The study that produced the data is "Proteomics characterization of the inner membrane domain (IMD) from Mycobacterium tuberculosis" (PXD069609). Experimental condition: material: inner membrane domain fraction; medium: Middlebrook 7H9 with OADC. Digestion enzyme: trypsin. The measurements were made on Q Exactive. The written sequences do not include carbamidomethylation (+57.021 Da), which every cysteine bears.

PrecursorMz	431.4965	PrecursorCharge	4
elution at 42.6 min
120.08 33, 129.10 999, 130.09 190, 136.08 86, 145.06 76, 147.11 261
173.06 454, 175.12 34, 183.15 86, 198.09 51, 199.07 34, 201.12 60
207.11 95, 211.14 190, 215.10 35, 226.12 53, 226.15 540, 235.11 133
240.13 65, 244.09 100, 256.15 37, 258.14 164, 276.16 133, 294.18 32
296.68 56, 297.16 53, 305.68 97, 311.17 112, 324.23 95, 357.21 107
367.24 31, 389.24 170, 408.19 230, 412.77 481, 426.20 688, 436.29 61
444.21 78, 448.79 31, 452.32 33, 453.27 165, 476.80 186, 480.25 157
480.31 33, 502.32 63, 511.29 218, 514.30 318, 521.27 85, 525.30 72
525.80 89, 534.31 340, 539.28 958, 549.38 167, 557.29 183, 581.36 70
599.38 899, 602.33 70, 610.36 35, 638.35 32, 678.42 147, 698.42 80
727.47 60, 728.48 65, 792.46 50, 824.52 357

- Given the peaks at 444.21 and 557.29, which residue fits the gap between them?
  The spacing comes out at 113.08. That corresponds to leucine or isoleucine (L/I), residue mass 113.08.

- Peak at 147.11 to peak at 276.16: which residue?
  Subtraction gives 129.05, which matches the residue mass of glutamate (E) (129.04).

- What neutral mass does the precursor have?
  (m/z − 1.00728) × 4 = 1721.957 Da.

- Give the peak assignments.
  147.11 -> y1, 276.16 -> y2, 389.24 -> y3, 502.32 -> y4, 599.38 -> y5, 727.47 -> y6, 824.52 -> y7, 412.77 -> y7²⁺, 476.80 -> y9²⁺, 534.31 -> y10²⁺, 444.21 -> b4, 557.29 -> b5, 129.10 -> y1-H2O, 130.09 -> y1-NH3, 258.14 -> y2-H2O, 581.36 -> y5-H2O, 525.30 -> y10-H2O²⁺, 311.17 -> b3-H2O, 426.20 -> b4-H2O, 539.28 -> b5-H2O, 638.35 -> b6-H2O, 602.33 -> b12-H2O²⁺, 145.06 -> DG-CO internal, 173.06 -> DG internal, 183.15 -> PL-CO internal, 211.14 -> PL internal, 215.10 -> VD internal, 226.12 -> GAP internal, 226.15 -> PK internal, 244.09 -> DGA internal, 324.23 -> PLL internal, 357.21 -> KDL internal, 436.29 -> PKPL internal, 452.32 -> KPLL internal, 453.27 -> PLLE internal, 549.38 -> PKPLL internal, 678.42 -> PKPLLE internal, 525.80 -> y10-H2O²⁺+i

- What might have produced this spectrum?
  * EAKDLVDGAPKPLLEK - 99%

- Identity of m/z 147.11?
  m/z 147.11, ion y1, the last residue (K), charge 1+.

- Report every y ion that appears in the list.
  y1, y2, y3, y4, y5, y6, y7, y9 and y10.